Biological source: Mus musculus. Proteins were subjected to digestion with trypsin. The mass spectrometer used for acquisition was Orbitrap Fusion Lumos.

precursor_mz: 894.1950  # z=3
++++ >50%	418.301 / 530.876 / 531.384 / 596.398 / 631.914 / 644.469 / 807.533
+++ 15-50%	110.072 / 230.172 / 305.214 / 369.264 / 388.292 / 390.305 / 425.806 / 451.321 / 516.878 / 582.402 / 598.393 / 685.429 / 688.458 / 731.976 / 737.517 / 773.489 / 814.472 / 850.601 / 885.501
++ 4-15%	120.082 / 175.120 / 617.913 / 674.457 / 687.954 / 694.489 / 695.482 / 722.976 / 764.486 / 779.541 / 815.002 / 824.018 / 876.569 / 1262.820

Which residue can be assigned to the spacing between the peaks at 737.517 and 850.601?
gap=113.084; residue=leucine or isoleucine (L/I); residue mass=113.084

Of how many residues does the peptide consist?
Residue count: 16.

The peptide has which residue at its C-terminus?
Lysine [K].

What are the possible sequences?
(tmtpro)-K(tmtpro)LPLMALSTTMAESFK(tmtpro)
P(correct): 99%
Runners-up: none

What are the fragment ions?
imm F (120.08) | cleaved tag (305.21) | b1^2 (369.26) | b2^2 (425.81) | y1 (451.32) | b4^2 (530.88) | b5^2 (596.40) | y2 (598.39) | b6^2 (631.91) | y3 (685.43) | b7^2 (688.46) | b8-H2O^2 (722.98) | b8^2 (731.98) | b1 (737.52) | b9-H2O^2 (773.49) | y4 (814.47) | b10-H2O^2 (824.02) | b2 (850.60) | y5 (885.50) | b6 (1262.82)

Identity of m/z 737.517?
At m/z 737.517: b1, corresponding to the first residue (K), charge 1+.